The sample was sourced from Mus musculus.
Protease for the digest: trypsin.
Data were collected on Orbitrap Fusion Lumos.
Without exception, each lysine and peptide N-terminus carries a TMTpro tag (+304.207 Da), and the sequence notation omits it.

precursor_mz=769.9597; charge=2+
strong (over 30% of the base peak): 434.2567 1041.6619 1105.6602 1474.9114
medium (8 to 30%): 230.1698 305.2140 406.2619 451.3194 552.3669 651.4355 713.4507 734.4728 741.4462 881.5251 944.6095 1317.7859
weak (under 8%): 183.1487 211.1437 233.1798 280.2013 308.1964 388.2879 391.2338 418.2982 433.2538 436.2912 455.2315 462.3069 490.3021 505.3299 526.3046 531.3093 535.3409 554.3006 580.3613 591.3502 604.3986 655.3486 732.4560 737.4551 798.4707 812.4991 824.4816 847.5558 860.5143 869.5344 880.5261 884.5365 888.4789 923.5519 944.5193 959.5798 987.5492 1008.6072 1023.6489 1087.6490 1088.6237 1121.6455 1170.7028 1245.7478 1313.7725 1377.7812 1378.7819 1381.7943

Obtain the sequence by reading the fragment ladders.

Since the precursor at m/z 769.9597 has charge 2+, its neutral mass is 1537.905 Da.

The y series goes from the C-terminus, and its starting value is water plus a proton (19.018):
y1 451.3194: +432.3016 = K(+304.21)
y2 552.3669: +101.0475 = T
y3 651.4355: +99.0686 = V
y4 798.4707: +147.0352 = M(+15.99)
y6 1008.6072: +210.1365 = a mass that would fit L/I + P
y7 1105.6602: +97.0530 = P
Whole peptide (MH+) minus the last y ion: 433.25 = E with the terminal +304.21

b ladder, read from the N-terminal end, beginning with a proton (1.007):
b1 434.2567: +433.2494 = E with the terminal +304.21
b2 531.3093: +97.0526 = P
b4 741.4462: +210.1369 = a mass that would fit L/I + P
b5 888.4789: +147.0327 = M(+15.99)
b6 987.5492: +99.0703 = V
The last b ion falls 533.35 short of MH+ minus water, which corresponds to a mass that would fit K(+304.21) + T

Together the steps give EP{210.1369}M[Oxidation]VTK, with each open stretch written as its mass.

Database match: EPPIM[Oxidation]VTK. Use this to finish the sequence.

PI weighs 210.137, for the gap of 210.1369.
Its calculated mass is 1537.903 Da, and the precursor gives 1537.905.

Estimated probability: 99%
Peak labels:
183.15,internal PI-CO
211.14,internal PI
305.21,intact tag
308.20,internal PPI
406.26,a1
434.26,b1
451.32,y1
455.23,internal PPIM[Oxidation]
531.31,b2
535.34,y2-NH3
552.37,y2
554.30,internal PPIM[Oxidation]V
651.44,y3
655.35,internal PPIM[Oxidation]VT
713.45,a4
734.47,y4-CH4SO
741.45,b4
798.47,y4
824.48,b5-CH4SO
847.56,y5-CH4SO
888.48,b5
923.55,b6-CH4SO
944.61,y6-CH4SO
987.55,b6
1008.61,y6
1041.66,y7-CH4SO
1087.65,y7-H2O
1088.62,y7-NH3
1105.66,y7